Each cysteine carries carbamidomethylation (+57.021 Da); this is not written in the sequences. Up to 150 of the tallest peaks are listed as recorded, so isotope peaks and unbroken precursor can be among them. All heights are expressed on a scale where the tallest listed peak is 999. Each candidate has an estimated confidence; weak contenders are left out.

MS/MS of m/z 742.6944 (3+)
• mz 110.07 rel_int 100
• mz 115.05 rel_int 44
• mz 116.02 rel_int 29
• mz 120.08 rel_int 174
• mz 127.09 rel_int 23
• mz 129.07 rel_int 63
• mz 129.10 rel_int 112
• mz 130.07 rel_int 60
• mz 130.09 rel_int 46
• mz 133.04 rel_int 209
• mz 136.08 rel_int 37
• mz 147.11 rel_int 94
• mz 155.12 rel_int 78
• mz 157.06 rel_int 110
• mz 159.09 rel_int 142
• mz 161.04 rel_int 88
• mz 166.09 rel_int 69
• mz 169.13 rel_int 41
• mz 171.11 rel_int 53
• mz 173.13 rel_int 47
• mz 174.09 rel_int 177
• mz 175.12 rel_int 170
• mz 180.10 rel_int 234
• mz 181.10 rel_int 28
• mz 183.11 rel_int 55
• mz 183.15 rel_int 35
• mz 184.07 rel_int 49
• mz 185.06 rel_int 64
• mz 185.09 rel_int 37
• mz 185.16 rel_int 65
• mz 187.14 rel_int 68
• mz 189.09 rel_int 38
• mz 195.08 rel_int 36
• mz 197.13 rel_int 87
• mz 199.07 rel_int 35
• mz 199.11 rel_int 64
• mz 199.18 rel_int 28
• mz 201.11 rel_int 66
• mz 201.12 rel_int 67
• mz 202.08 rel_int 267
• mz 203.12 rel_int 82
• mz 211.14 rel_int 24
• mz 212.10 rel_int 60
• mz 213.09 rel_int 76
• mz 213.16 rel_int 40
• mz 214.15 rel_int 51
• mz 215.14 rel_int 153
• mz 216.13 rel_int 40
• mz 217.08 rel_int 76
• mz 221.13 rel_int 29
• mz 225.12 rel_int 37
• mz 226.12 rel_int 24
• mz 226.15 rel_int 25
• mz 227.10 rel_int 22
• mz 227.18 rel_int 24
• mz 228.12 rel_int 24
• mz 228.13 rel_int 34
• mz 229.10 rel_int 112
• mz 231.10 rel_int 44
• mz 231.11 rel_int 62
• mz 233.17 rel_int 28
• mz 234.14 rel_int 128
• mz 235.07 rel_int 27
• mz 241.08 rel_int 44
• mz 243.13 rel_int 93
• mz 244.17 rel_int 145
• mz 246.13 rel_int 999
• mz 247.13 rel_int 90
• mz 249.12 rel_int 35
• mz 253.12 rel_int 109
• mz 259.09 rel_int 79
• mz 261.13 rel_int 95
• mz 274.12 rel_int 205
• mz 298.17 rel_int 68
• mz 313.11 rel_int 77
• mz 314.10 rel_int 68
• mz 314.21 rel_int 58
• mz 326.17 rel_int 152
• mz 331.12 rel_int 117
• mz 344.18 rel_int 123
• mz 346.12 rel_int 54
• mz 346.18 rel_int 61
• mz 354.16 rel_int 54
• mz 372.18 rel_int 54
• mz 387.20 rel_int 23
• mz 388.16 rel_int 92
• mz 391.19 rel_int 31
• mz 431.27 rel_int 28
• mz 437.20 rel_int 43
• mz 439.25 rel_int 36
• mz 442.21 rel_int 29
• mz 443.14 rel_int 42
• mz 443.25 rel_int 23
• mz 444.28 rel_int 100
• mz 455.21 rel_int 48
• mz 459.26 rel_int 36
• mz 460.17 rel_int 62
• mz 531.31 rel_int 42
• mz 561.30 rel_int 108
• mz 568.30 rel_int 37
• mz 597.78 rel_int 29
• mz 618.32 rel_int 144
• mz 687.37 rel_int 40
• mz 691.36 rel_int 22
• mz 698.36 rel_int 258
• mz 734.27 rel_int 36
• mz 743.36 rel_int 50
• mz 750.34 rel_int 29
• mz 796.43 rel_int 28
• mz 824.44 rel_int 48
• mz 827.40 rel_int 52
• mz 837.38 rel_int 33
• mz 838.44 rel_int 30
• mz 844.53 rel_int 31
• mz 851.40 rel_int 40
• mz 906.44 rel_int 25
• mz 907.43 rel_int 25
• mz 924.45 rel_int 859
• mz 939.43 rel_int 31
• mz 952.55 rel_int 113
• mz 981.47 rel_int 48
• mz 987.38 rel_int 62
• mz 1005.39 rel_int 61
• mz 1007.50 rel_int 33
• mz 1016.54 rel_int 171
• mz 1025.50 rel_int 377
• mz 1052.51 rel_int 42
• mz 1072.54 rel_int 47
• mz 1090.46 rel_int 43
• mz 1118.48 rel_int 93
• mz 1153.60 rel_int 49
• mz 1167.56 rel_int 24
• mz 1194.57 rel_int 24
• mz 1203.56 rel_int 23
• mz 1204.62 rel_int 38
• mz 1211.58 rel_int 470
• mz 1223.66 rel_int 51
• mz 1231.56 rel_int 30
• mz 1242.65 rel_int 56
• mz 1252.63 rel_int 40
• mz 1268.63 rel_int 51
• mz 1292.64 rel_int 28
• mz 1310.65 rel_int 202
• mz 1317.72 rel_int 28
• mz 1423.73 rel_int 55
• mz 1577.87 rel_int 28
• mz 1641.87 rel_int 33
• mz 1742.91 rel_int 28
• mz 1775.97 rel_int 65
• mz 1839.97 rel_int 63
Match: NSEELETLVWTPEHGLTDR
Reliability: firm
Modifications: none; Precursor mass error: +0.6 ppm; Share of listed intensity explained: 36%; Bond coverage: 13 of 18; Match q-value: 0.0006; Measured neutral mass: 2225.061 Da
Peak labels:
imm H 110.07
imm W 159.09
a2 174.09
y1 175.12
b2-H2O 184.07
b2-NH3 185.06
b2 202.08
b3-H2O 313.11
b3-NH3 314.10
internal-TLV 314.21
internal-LET-H2O 326.17
b3 331.12
internal-LET 344.18
internal-SEE 346.12
internal-EEL-H2O 354.16
internal-EEL 372.18
internal-VWT 387.20
y3 391.19
b4-NH3 443.14
internal-ETLV 443.25
b4 460.17
y5 561.30
y10-NH3++ 597.78
y6 698.36
y7 827.40
y8-H2O 906.44
y8-NH3 907.43
y8 924.45
y9 1025.50
y10 1211.58
y11-H2O 1292.64
y11 1310.65
y12 1423.73

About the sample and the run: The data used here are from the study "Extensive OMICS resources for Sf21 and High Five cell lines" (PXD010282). Organisms in this study: Spodoptera frugiperda and Trichoplusia ni. The sample: strain: Sf21; material: cells; extract: tryptic peptides, high pH reversed-phase prefractionated; method: MaxQuant Andromeda peak list, HCD FTMS. Enzyme used for proteolysis: trypsin. Charge deconvolution was applied to those fragments whose charge was readable.